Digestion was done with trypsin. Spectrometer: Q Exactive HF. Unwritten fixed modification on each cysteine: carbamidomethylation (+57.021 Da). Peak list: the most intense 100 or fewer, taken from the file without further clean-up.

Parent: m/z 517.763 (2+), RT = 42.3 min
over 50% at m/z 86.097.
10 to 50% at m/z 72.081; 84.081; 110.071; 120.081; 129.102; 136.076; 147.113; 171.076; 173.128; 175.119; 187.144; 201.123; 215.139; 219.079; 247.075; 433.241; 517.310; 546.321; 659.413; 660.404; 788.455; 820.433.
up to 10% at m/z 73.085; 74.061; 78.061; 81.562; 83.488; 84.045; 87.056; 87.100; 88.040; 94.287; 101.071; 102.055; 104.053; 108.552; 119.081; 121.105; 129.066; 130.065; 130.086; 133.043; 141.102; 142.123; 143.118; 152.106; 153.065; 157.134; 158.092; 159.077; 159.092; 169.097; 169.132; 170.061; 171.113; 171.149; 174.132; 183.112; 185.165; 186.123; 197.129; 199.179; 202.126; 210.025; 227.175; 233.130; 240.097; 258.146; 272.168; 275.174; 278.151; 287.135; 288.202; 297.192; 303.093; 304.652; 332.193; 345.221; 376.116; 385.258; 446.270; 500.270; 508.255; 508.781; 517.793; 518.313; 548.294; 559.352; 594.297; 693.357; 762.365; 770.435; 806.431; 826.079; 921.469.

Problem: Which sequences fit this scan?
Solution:
1. DMELITGQK (99%)

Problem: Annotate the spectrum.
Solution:
74.061: immonium T
84.045: immonium E-H2O
84.081: immonium K-NH3
86.097: immonium L/I
87.100: immonium L/I M+1
88.040: a1
101.071: immonium Q
102.055: immonium E
104.053: immonium M
129.102: y1-H2O
130.086: y1-NH3
147.113: y1
219.079: a2
247.075: b2
258.146: y2-NH3
275.174: y2
287.135: int(TGQ)
332.193: y3
376.116: b3
433.241: y4
546.321: y5
659.413: y6
770.435: y7-H2O
788.455: y7